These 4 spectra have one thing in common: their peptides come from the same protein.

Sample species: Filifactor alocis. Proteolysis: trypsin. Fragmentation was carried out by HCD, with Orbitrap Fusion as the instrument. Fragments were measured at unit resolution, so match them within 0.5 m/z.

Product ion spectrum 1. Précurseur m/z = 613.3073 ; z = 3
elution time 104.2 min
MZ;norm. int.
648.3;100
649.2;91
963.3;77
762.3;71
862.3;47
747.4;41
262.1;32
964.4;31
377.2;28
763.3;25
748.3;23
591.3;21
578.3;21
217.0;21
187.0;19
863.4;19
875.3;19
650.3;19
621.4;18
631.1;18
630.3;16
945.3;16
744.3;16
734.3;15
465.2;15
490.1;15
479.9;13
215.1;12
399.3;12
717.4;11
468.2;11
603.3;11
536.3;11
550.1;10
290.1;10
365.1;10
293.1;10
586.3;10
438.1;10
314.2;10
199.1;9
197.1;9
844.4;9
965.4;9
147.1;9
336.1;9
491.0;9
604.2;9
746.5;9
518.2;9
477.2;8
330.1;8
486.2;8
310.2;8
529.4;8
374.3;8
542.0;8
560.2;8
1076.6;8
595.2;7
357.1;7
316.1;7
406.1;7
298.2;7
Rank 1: DGYELALITDVGTIDDK
Confidence: 0.99
Marked peaks: y(1) at 147.1 | y(2) at 262.1 | b(3) at 336.1 | y(7)++ at 374.3 | y(3) at 377.2 | b(4) at 465.2 | b(9)-H2O++ at 479.9 | y(4) at 490.1 | b(5)-H2O at 560.2 | b(5) at 578.3 | y(5) at 591.3 | y(11)++ at 595.2 | y(6)-H2O at 630.3 | y(6) at 648.3 | a(7) at 734.3 | b(7)-H2O at 744.3 | y(7) at 747.4 | y(7) 13C at 748.3 | b(7) at 762.3 | b(7) 13C at 763.3 | y(8) or y(16)++ at 862.3 | b(8) at 875.3 | y(9) at 963.3 | y(9) 13C at 964.4 | y(10) at 1076.6

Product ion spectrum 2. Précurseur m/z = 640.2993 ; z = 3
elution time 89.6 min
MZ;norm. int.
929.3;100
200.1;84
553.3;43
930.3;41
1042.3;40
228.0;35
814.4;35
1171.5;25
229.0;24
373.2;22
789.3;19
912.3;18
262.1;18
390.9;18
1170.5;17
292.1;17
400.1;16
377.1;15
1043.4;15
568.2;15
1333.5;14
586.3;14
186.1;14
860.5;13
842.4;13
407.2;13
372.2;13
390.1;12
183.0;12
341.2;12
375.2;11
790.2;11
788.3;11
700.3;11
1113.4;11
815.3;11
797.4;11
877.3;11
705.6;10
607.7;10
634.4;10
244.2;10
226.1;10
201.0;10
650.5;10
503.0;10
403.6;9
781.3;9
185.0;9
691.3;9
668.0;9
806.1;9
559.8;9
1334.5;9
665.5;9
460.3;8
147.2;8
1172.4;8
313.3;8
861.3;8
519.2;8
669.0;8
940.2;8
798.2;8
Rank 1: NLGDSVYGAIDNFYQDK
Confidence: 0.99
Marked peaks: y(1) at 147.2 | a(2) at 200.1 | b(2) at 228.0 | b(5)++ or y(2)-H2O at 244.2 | y(2) at 262.1 | y(3)-H2O or a(4) at 372.2 | y(3)-NH3 at 373.2 | y(3) at 390.1 | b(4) at 400.1 | b(8)++ at 403.6 | y(4) or b(11)++ at 553.3 | b(6)-H2O at 568.2 | b(6) at 586.3 | parent-H2O+++ at 634.4 | y(5) at 700.3 | b(8)-H2O at 788.3 | y(6)-NH3 at 797.4 | b(8) at 806.1 | y(6) at 814.4 | y(6) 13C at 815.3 | b(9) at 877.3 | y(7)-NH3 at 912.3 | y(7) at 929.3 | y(7) 13C at 930.3 | y(8) at 1042.3 | y(8) 13C at 1043.4 | y(9) at 1113.4 | y(10) at 1170.5 | y(11) at 1333.5 | y(11) 13C at 1334.5

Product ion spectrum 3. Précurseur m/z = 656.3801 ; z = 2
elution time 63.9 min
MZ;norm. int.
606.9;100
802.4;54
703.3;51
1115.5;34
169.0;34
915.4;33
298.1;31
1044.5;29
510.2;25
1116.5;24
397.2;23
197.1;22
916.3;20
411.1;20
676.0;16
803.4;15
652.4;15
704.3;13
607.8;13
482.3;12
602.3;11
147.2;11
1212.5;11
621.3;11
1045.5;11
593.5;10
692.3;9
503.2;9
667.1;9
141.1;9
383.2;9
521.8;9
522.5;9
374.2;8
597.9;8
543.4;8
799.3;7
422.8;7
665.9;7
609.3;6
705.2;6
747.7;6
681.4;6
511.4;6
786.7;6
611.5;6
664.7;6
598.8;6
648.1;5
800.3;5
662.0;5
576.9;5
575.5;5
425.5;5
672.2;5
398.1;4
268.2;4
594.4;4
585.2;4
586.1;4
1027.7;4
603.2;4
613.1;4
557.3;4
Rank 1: VPAEIVTVENIK
Confidence: 0.99
Marked peaks: y(1) at 147.2 | a(2) at 169.0 | b(2) at 197.1 | b(3) at 268.2 | y(3) at 374.2 | b(4) at 397.2 | b(4) 13C at 398.1 | a(5) at 482.3 | y(4) at 503.2 | b(5) at 510.2 | y(5)-NH3 at 585.2 | y(11)-H2O++ at 597.9 | y(5) at 602.3 | y(5) 13C at 603.2 | y(11)++ at 606.9 | b(6) at 609.3 | b(7)-H2O at 692.3 | y(6) at 703.3 | y(6) 13C at 704.3 | y(7) at 802.4 | y(7) 13C at 803.4 | y(8) at 915.4 | y(8) 13C at 916.3 | y(9) at 1044.5 | y(9) 13C at 1045.5 | y(10) at 1115.5 | y(10) 13C at 1116.5 | y(11) at 1212.5

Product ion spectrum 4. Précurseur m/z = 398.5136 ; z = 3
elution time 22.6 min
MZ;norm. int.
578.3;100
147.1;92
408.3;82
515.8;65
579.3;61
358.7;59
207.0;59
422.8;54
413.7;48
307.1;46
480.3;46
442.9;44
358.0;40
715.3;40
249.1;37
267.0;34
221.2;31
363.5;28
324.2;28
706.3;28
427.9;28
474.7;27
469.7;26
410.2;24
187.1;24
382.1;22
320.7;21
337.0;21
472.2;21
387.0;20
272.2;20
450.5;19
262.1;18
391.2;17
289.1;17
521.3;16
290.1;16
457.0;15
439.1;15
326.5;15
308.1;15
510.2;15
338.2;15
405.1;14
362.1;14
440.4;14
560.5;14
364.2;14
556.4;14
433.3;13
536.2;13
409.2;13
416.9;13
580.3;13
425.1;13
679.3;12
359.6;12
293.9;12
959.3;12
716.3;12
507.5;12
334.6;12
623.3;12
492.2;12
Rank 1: YADEHGITC(cam)K
Confidence: 0.99
Marked peaks: y(1) at 147.1 | a(2) at 207.0 | y(2)-H2O at 289.1 | y(2) at 307.1 | b(6)++ at 337.0 | y(6)++ at 358.0 | y(3) at 408.3 | y(3) 13C at 409.2 | y(7)++ at 422.8 | y(8)++ at 480.3 | y(9)++ at 515.8 | y(4) at 521.3 | y(5) at 578.3 | y(6) at 715.3 | y(6) 13C at 716.3 | y(8) at 959.3

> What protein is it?
Basic membrane protein (HMPREF0389_01008, D6GQN3).

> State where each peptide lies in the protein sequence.
DGYELALITDVGTIDDK (40-56), YADEHGITCK (69-78), NLGDSVYGAIDNFYQDK (284-300), VPAEIVTVENIK (359-370).

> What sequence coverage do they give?
56 of its 370 residues (15%).